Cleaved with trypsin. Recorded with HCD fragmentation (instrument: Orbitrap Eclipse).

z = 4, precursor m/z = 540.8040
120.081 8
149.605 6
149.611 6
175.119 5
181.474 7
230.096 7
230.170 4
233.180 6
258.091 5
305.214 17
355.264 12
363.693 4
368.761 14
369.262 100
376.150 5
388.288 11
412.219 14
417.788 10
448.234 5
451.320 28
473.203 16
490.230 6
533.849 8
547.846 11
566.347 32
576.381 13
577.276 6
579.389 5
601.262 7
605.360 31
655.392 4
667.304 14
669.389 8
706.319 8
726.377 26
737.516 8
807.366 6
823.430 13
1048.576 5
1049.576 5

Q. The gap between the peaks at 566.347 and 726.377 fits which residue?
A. A gap of 160.030 fits cysteine (C) with carbamidomethylation, residue mass 160.031.

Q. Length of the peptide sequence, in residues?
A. The peptide is 10 residues long.

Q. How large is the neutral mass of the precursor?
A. The expression (m/z − 1.00728) × 4 evaluates to 2159.187 Da.

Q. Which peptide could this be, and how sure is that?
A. (tmtpro)-K(tmtpro)PPYDQPC(cam)DK(tmtpro)
Reliability: 99%

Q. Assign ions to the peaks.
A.
m/z 451.32: y(1)
m/z 566.35: y(2)
m/z 726.38: y(3)
m/z 363.69: y(3)²⁺
m/z 823.43: y(4)
m/z 412.22: y(4)²⁺
m/z 737.52: b(1)
m/z 369.26: b(1)²⁺
m/z 417.79: b(2)²⁺
m/z 547.85: b(4)²⁺
m/z 605.36: b(5)²⁺
m/z 669.39: b(6)²⁺
m/z 230.10: PC(cam)-CO internal
m/z 258.09: PC(cam) internal
m/z 376.15: PYD internal
m/z 473.20: PPYD internal
m/z 601.26: PPYDQ internal
m/z 305.21: whole tag

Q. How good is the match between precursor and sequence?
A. The error is +0.1 ppm, given a calculated m/z of 540.8039.

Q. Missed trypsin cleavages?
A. No, none.